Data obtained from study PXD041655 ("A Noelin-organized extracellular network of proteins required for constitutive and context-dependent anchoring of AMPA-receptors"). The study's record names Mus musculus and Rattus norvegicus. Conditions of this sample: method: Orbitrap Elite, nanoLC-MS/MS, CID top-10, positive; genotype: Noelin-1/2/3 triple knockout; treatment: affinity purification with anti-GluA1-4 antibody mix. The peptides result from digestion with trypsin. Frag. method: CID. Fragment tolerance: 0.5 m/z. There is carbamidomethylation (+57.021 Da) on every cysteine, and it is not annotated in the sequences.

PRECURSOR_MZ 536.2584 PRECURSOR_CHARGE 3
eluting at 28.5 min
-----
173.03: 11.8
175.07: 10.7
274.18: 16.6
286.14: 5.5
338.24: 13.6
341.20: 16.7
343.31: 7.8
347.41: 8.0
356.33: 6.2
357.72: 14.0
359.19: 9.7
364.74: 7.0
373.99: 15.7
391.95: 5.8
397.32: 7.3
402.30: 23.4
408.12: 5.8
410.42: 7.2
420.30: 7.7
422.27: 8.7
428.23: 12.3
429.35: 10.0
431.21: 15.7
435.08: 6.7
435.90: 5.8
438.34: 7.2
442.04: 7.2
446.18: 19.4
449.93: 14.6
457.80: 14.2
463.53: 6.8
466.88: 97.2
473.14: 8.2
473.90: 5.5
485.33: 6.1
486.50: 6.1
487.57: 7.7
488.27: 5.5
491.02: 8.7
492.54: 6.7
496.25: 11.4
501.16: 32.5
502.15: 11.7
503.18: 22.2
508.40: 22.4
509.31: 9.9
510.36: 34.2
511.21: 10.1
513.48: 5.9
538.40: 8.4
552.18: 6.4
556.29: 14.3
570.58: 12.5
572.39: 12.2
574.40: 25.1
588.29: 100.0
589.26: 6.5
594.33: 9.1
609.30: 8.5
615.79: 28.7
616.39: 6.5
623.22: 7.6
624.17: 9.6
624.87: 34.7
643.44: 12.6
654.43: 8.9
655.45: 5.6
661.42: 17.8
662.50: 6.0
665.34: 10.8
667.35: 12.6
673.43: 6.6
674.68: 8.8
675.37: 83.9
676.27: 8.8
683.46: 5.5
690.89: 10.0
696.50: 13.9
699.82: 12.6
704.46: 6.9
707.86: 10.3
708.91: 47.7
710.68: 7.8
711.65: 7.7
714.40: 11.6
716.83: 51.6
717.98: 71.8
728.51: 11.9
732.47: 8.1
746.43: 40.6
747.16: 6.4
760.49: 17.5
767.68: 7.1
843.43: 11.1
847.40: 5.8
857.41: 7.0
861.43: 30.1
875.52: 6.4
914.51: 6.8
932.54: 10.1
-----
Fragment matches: 588.29 = y5 | 466.88 = b11^2 | 675.37 = y6 | 717.98 = y15^2 | 716.83 = b16^2 | 746.43 = y7 | 624.87 = y13^2 | 510.36 = b12^2 | 501.16 = b12-H2O^2 | 861.43 = b10 | 574.40 = b7 | 402.30 = y3 | 503.18 = b6 | 446.18 = b5 | 661.42 = b8 | 341.20 = b4-H2O | 274.18 = y2 | 431.21 = b10^2 | 556.29 = b7-H2O | 357.72 = b9-H2O^2 | 338.24 = y6^2 | 667.35 = b15^2 | 428.23 = b5-H2O | 173.03 = b2 | 714.40 = b9-H2O | 843.43 = b10-H2O | 175.07 = y1 | 707.86 = b16-H2O^2 | 932.54 = b11 | 359.19 = b4 | 594.33 = b14-H2O^2 | 674.68 = y14^2 | 676.27 = y6+i | 422.27 = b10-H2O^2 | 732.47 = b9 | 438.34 = y8^2 | 857.41 = y8-H2O | 589.26 = y5+i | 875.52 = y8 | 485.33 = b6-H2O | 662.50 = b8+i
Sequence: TASVSGASAEASGEQVR
Match probability: 0.99
Modifications: none
Elemental formula: C63H107N21O28
Monoisotopic mass: 1605.7594 Da
Precursor error: -3.8 ppm
Matched intensity: 62%
Cleavages seen: 14 of 16
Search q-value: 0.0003
Protein's organism: Mus musculus
Order not shown by the fragments: T1-A2, G13-E14